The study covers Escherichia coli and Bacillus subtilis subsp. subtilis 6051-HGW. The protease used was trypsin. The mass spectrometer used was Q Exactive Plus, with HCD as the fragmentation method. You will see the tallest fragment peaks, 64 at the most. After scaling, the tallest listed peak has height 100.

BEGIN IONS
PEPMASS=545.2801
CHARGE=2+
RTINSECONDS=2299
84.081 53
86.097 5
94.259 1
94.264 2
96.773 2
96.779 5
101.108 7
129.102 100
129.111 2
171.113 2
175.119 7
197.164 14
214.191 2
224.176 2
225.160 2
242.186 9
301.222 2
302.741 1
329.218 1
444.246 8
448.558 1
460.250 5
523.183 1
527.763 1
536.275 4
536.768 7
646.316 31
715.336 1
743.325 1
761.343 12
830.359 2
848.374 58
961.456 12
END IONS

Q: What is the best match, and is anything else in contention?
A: KISN[Deamidated]GEGVER
Match confidence: 99%

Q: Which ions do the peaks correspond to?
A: y1 = 175.119 | y4 = 460.250 | y6 = 646.316 | y7 = 761.343 | y8 = 848.374 | y9 = 961.456 | b2 = 242.186 | b3 = 329.218 | b4 = 444.246 | y7-H2O = 743.325 | y8-H2O = 830.359 | b2-H2O = 224.176 | b2-NH3 = 225.160 | a1 = 101.108 | a2 = 214.191 | a3 = 301.222 | precursor-H2O++ = 536.275 | precursor-NH3++ = 536.768 | imm. K-NH3 = 84.081 | imm. L/I = 86.097

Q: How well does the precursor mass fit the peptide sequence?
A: Against the calculated m/z of 545.2804, the error is -0.5 ppm.

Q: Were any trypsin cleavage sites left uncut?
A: Total missed: 1 (after K1).

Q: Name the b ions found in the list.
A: b2, b3 and b4.

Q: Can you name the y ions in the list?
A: y1, y4, y6, y7, y8 and y9.